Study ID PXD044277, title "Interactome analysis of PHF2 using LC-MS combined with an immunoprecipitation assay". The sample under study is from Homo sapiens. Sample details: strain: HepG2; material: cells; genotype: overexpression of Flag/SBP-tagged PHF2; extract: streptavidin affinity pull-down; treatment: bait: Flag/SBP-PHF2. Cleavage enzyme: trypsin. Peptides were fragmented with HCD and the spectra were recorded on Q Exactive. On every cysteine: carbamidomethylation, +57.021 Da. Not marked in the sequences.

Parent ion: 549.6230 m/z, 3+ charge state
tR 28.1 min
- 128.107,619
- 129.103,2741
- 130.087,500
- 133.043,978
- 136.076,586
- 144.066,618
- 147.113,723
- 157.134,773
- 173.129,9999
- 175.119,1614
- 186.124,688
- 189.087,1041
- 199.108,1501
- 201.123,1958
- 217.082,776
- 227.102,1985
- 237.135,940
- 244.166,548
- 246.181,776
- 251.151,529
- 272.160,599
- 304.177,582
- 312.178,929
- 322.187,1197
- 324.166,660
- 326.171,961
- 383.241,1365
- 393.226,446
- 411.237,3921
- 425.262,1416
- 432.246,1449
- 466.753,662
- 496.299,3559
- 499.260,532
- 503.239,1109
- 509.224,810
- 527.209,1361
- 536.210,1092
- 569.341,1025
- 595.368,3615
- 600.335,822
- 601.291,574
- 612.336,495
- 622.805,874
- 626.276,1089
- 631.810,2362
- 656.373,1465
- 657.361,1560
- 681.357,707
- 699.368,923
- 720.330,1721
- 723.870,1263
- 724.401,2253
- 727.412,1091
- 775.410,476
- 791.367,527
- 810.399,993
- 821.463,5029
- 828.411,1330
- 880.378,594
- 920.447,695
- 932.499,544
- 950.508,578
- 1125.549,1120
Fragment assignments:
m/z 147.11: y1
m/z 246.18: y2
m/z 383.24: y3
m/z 569.34: y5
m/z 656.37: y6
m/z 727.41: y7
m/z 1125.55: y11
m/z 631.81: y12++
m/z 723.87: y14++
m/z 201.12: b2
m/z 272.16: b3
m/z 920.45: b9
m/z 129.10: y1-H2O
m/z 130.09: y1-NH3
m/z 622.81: y12-H2O++
m/z 173.13: a2
m/z 244.17: a3
m/z 322.19: internal AIH
m/z 324.17: internal SVH
Rank 1: TVAIHSD[Dehydrated]VDASSVHVK, probability 40%; alternatively TVAIHSDVD[Dehydrated]ASSVHVK, probability 40%; alternatively TVAIHS[Dehydrated]DVDASSVHVK, probability 5%
Localization is not certain.
Protein: Propionyl-CoA carboxylase alpha chain, mitochondrial (PCCA, P05165)
Position in protein: 89-104
Species: Homo sapiens
Precursor neutral mass: 1645.847 Da